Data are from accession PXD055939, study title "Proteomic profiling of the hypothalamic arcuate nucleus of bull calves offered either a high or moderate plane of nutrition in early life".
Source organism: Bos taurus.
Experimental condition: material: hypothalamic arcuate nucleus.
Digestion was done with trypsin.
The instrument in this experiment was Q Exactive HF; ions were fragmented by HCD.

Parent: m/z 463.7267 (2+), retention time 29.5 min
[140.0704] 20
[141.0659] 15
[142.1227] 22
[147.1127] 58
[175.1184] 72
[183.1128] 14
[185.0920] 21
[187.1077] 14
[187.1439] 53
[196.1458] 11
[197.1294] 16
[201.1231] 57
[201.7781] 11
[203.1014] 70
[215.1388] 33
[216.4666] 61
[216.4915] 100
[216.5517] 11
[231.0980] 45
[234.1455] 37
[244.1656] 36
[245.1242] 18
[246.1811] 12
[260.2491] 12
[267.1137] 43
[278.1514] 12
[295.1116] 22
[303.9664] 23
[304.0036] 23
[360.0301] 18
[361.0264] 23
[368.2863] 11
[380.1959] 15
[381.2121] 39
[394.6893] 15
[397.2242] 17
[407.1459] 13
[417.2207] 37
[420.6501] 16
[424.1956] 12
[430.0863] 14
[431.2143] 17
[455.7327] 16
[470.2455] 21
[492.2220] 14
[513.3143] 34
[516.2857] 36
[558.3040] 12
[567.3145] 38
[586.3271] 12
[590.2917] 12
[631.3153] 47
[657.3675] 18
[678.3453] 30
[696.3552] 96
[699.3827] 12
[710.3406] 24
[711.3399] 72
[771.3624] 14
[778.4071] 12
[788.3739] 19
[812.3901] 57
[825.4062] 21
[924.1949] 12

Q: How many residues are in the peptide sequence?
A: It has 8 residues.

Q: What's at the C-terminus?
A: K, lysine.

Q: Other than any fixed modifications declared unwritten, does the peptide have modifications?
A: No, nothing to report.

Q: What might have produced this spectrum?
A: TEESVFSK
Estimated probability: 99%

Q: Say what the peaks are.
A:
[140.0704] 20 [n/a]
[141.0659] 15 [n/a]
[142.1227] 22 [n/a]
[147.1127] 58 [y1]
[175.1184] 72 [n/a]
[183.1128] 14 [n/a]
[185.0920] 21 [n/a]
[187.1077] 14 [n/a]
[187.1439] 53 [n/a]
[196.1458] 11 [n/a]
[197.1294] 16 [n/a]
[201.1231] 57 [n/a]
[201.7781] 11 [n/a]
[203.1014] 70 [a2]
[215.1388] 33 [n/a]
[216.4666] 61 [n/a]
[216.4915] 100 [n/a]
[216.5517] 11 [n/a]
[231.0980] 45 [b2]
[234.1455] 37 [y2]
[244.1656] 36 [n/a]
[245.1242] 18 [n/a]
[246.1811] 12 [n/a]
[260.2491] 12 [n/a]
[267.1137] 43 [n/a]
[278.1514] 12 [n/a]
[295.1116] 22 [n/a]
[303.9664] 23 [n/a]
[304.0036] 23 [n/a]
[360.0301] 18 [n/a]
[361.0264] 23 [n/a]
[368.2863] 11 [n/a]
[380.1959] 15 [n/a]
[381.2121] 39 [y3]
[394.6893] 15 [n/a]
[397.2242] 17 [n/a]
[407.1459] 13 [n/a]
[417.2207] 37 [n/a]
[420.6501] 16 [n/a]
[424.1956] 12 [n/a]
[430.0863] 14 [n/a]
[431.2143] 17 [n/a]
[455.7327] 16 [n/a]
[470.2455] 21 [n/a]
[492.2220] 14 [n/a]
[513.3143] 34 [n/a]
[516.2857] 36 [n/a]
[558.3040] 12 [n/a]
[567.3145] 38 [y5]
[586.3271] 12 [n/a]
[590.2917] 12 [n/a]
[631.3153] 47 [n/a]
[657.3675] 18 [n/a]
[678.3453] 30 [y6-H2O]
[696.3552] 96 [y6]
[699.3827] 12 [n/a]
[710.3406] 24 [n/a]
[711.3399] 72 [n/a]
[771.3624] 14 [n/a]
[778.4071] 12 [n/a]
[788.3739] 19 [n/a]
[812.3901] 57 [n/a]
[825.4062] 21 [y7]
[924.1949] 12 [n/a]

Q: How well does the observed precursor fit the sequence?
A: Theoretical m/z = 463.7269, thus error = -0.5 ppm.